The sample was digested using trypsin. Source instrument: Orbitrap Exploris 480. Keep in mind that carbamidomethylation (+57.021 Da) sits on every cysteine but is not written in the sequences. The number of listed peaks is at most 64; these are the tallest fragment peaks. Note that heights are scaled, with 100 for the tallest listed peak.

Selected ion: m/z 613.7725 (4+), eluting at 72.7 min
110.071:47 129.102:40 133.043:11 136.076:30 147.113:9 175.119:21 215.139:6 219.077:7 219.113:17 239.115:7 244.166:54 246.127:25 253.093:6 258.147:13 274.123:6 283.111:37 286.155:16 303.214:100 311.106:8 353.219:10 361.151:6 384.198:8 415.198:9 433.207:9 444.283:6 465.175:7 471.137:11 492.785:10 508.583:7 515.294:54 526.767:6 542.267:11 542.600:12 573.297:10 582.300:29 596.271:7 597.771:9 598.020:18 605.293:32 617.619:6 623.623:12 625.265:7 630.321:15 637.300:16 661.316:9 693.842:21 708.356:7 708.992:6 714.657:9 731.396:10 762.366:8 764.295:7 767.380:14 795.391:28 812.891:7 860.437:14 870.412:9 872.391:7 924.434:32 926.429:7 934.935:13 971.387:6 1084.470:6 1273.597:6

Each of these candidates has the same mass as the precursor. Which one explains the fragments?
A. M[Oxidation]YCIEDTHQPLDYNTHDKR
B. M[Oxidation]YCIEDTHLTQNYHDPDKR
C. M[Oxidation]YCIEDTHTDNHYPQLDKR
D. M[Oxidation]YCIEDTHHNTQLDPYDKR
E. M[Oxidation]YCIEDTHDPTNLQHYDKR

Choose B, M[Oxidation]YCIEDTHLTQNYHDPDKR. Compare the matched b and y ions: 14 for A, 20 for B, 14 for C, 14 for D and 14 for E.

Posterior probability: 99%
Matched peaks: y1 (175.119), y2 (303.214), y4 (515.294), y5 (630.321), y6 (767.380), y6(2+) (384.198), y10 (1273.597), y10(2+) (637.300), y11(2+) (693.842), y12(2+) (762.366), y12(3+) (508.583), y13(2+) (812.891), y13(3+) (542.267), y14(2+) (870.412), y15(2+) (934.935), y15(3+) (623.623), y16(3+) (661.316), y17(3+) (714.657), b2 (311.106), b3 (471.137), b6-CH4SO (764.295), a2 (283.111), precursor-CH4SO(4+) (597.771), internal-LT (215.139), internal-TH (239.115), internal-CI-CO (246.127), internal-HD (253.093), internal-CI (274.123), internal-HDPD (465.175), immonium H (110.071), immonium C(cam) (133.043), immonium Y (136.076), y13(3+) 13C (542.600), precursor-CH4SO(4+) 13C (598.020)